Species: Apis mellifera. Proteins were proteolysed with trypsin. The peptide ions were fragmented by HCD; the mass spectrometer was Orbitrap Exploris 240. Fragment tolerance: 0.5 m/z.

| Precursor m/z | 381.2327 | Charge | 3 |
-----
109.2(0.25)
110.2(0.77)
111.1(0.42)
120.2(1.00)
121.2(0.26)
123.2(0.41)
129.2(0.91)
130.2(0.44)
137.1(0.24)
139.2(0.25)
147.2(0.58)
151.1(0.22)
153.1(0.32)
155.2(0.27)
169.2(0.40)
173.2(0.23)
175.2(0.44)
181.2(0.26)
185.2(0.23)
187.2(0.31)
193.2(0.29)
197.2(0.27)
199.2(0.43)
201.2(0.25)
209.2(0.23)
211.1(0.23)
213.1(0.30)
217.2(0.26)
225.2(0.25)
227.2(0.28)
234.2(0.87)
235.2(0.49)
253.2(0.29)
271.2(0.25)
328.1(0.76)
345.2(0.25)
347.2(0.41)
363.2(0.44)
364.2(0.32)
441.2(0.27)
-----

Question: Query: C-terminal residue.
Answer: That is lysine (K).

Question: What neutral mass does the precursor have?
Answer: 1140.676 Da, the result of (m/z minus 1.00728) times 3.

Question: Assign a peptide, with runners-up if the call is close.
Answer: KLPDDLLLSK
Match probability: 99%

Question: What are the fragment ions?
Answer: 147.2: y1, 217.2: y2-NH3, 225.2: b2-NH3, 234.2: y2, 347.2: y3